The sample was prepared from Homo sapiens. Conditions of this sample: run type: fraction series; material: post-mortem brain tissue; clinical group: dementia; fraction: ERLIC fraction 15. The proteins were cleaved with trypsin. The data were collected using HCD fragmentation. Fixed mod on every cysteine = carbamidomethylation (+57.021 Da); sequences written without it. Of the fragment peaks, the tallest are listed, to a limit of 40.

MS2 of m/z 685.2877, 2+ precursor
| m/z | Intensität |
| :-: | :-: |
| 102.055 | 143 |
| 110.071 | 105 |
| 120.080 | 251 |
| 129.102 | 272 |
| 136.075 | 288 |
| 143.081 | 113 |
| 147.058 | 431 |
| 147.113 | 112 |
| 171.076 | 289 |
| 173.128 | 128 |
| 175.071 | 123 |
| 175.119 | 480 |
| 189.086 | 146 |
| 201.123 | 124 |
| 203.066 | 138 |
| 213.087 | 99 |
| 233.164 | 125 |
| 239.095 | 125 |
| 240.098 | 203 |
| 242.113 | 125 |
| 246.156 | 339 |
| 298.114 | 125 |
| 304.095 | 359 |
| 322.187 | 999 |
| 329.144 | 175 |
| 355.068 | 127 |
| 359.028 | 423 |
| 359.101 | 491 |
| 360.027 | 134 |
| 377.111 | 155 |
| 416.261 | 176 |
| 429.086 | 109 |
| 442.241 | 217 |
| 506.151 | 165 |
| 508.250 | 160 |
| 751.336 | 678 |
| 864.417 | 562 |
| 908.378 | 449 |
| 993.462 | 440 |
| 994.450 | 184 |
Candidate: (carb)-DSMEINEADFR
Posterior probability: 99%
Formula: C55H84N16O23S | Theoretical neutral mass: 1368.5616 Da | Mass error: -0.5 ppm | Share of listed intensity explained: 44% | Cleavages seen: 6 of 10 | Protein's organism: Homo sapiens | Precursor neutral mass: 1368.561 Da | Residues the ladder does not order: D1-M3, N6-E7, A8-D9
Labelled peaks:
y1: 175.119
y2: 322.187
y4: 508.250
y6: 751.336
y7: 864.417
y8: 993.462
b3: 377.111
b4: 506.151
b3-H2O: 359.101
immonium E: 102.055
immonium F: 120.080